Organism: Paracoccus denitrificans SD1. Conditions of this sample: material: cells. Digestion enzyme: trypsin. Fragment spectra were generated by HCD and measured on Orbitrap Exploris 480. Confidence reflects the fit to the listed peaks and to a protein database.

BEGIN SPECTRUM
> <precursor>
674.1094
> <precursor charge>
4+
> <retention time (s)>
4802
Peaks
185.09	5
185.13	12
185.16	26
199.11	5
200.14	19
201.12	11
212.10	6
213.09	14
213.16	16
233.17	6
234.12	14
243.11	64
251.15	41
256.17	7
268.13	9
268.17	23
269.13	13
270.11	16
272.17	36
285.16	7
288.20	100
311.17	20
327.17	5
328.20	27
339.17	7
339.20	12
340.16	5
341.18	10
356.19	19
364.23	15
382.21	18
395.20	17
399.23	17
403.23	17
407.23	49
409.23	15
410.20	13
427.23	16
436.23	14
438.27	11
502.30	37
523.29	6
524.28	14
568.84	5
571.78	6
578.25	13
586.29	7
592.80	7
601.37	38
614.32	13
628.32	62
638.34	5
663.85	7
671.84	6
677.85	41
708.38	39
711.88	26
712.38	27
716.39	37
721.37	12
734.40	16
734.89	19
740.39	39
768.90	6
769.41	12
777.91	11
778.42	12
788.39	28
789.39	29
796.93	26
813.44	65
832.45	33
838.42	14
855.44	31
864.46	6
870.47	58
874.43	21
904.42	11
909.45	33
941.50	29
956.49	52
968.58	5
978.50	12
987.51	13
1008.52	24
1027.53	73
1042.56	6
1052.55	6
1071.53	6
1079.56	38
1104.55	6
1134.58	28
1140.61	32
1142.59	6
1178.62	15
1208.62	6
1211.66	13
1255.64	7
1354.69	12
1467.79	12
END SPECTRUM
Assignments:
251.15 → b2
270.11 → int GPD
288.20 → y2
327.17 → int PTAG
364.23 → b3
403.23 → y3
407.23 → y7²⁺
427.23 → y8-NH3²⁺
502.30 → y4
592.80 → b10²⁺
601.37 → y5
628.32 → b11²⁺
677.85 → b12²⁺
716.39 → y6
734.40 → b13²⁺
768.90 → b14-H2O²⁺
769.41 → b14-NH3²⁺
777.91 → b14²⁺
778.42 → b14²⁺ iso1
813.44 → y7
870.47 → y8
941.50 → y9
956.49 → b8
1008.52 → y19²⁺
1042.56 → y10
1208.62 → y12-H2O
1255.64 → b11
1354.69 → b12
1467.79 → b13
Interpretation: LHLEGKDYDLAVLSPTAGPDVVDIR (very strong)
Modifications: none
Molecular formula: C120H193N31O39
Bond coverage: 18 of 24
Protein match: Citrate synthase (Pden_3716, A1B8D9)
Position in protein: 9-33
Organism: Paracoccus denitrificans
Residues the ladder does not order: L1-H2, E4-K6, D7-Y8, D9-L10, I24-R25
Another precursor seems to contribute: AGNIALGPNALATFGEIHPR, charge 3, m/z 673.70; its peaks: b3 243.11, y2 272.17, b4 356.19, y3 409.23, y6 708.38, y7 855.44, y9 1027.53, y10 1140.61, y11 1211.66